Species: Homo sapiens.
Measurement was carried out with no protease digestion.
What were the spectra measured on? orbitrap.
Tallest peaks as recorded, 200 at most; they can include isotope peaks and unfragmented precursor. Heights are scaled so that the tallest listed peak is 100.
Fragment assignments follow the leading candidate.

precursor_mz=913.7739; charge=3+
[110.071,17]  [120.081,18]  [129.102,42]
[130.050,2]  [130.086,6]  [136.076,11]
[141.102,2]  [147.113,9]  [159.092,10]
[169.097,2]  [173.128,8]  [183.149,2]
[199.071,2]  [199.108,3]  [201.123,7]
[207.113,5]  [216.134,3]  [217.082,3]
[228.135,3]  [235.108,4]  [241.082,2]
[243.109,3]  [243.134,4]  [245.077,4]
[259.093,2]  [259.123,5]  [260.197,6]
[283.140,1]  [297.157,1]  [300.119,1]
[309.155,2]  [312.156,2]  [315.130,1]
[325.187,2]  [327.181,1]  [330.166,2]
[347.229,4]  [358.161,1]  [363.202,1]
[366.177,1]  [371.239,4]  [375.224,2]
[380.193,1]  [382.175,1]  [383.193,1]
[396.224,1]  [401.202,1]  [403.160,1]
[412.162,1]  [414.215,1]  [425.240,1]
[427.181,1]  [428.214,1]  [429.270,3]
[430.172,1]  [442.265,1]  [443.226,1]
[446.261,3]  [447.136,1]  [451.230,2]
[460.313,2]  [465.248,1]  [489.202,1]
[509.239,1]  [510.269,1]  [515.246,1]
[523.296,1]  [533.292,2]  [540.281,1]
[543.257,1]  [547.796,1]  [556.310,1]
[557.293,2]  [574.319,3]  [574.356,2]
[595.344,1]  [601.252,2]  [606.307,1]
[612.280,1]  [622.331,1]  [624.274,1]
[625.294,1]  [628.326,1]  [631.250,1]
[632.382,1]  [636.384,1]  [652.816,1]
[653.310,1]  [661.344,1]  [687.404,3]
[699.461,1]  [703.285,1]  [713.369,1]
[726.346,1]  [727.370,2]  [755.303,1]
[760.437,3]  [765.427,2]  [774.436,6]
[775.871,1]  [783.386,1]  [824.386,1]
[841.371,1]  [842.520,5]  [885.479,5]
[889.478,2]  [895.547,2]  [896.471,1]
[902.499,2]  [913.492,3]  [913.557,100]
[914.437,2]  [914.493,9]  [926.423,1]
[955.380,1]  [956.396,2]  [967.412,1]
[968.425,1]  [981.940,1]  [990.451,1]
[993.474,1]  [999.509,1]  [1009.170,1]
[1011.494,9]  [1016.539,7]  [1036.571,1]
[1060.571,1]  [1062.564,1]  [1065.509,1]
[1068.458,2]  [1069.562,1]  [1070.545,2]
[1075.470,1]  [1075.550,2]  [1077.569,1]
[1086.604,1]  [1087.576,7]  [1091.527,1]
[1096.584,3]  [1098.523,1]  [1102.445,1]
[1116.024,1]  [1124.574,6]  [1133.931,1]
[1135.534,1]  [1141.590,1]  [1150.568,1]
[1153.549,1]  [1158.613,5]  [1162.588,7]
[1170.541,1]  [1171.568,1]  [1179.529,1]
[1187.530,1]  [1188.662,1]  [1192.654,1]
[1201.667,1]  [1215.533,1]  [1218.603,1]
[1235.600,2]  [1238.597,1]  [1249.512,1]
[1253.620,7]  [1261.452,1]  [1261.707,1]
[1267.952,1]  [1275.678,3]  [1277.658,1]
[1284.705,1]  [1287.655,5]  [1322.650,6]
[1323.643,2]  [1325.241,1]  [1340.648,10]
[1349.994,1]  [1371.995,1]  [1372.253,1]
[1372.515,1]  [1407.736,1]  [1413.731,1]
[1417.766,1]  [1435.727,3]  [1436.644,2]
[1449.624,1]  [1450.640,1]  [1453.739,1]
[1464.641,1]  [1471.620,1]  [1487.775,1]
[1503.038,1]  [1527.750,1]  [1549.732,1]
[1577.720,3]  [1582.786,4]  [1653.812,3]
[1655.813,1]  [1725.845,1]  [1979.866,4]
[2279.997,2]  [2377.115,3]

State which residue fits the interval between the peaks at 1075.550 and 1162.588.
Taking the difference yields 87.038, in agreement with serine (S), residue mass 87.032.

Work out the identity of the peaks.
147.113 = y1, 260.197 = y2, 347.229 = y3, 460.313 = y4, 574.356 = y5, 760.437 = y6, 889.478 = y7, 1075.550 = y8, 1162.588 = y9, 1275.678 = y10, 1527.750 = y12, 1655.813 = y13, 2377.115 = y19, 216.134 = b2, 363.202 = b3, 510.269 = b4, 726.346 = b6, 841.371 = b7, 956.396 = b8, 1464.641 = b12, 1577.720 = b13, 1979.866 = b16, 990.451 = b16²⁺, 2279.997 = b18, 129.102 = y1-H2O, 130.086 = y1-NH3, 199.108 = b2-NH3, 297.157 = b5-H2O²⁺, 1436.644 = a12, 1549.732 = a13, 366.177 = int. DHL, 382.175 = int. SFF, 403.160 = int. SWE, 412.162 = int. EWN-H2O, 414.215 = int. WNL, 430.172 = int. EWN, 447.136 = int. TDDD, 543.257 = int. EWNL, 110.071 = imm H, 120.081 = imm F, 159.092 = imm W

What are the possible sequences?
KSFFTDDDKQDHLSWEWNLSIK (very strong, 99%)

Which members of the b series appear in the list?
b2, b3, b4, b6, b7, b8, b12, b13, b16 and b18.

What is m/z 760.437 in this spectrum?
m/z 760.437, ion y6, the last 6 residues (WNLSIK), charge 1+.

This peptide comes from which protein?
Rho GDP-dissociation inhibitor 2 (ARHGDIB, P52566), residues 175 to 196.